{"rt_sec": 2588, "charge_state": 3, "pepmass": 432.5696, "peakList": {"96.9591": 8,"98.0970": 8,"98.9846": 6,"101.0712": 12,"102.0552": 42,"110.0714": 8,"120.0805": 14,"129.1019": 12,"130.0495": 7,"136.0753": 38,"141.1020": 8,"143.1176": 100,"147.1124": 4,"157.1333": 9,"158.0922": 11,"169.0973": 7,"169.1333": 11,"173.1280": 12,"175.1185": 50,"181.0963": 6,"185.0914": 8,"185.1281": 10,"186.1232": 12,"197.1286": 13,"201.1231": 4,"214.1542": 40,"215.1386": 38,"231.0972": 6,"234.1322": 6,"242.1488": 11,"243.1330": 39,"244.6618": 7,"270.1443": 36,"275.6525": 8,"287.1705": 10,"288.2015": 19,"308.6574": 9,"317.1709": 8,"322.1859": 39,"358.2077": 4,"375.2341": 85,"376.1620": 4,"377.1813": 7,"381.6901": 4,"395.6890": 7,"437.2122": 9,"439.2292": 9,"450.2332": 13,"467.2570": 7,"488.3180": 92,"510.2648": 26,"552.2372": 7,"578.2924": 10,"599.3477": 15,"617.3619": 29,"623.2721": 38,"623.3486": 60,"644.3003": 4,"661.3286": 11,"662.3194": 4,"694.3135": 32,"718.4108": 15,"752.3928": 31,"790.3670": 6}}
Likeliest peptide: (cam)-TKYQTELSLR
Confidence: 0.35
Next best: TK(cam)YQTELSLR [0.35]
Neutral mass: 1294.687 Da
Peak annotations (first sequence):
y1 175.1185
y2 288.2015
y3 375.2341
y4 488.3180
y4++ 244.6618
y5 617.3619
y6 718.4108
b2 287.1705
b3 450.2332
b4 578.2924
y1-NH3 158.0922
y3-NH3 358.2077
y5-H2O 599.3477
b2-NH3 270.1443
b5-H2O 661.3286
b5-NH3 662.3194
b6-H2O 790.3670
b6-H2O++ 395.6890
Imm-Q 101.0712
Imm-E 102.0552
Imm-Y 136.0753

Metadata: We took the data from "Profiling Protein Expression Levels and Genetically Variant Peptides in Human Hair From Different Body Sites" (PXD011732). Sample from Homo sapiens. Proteins were cut into peptides with trypsin. Fragment spectra were generated by HCD and measured on Q Exactive.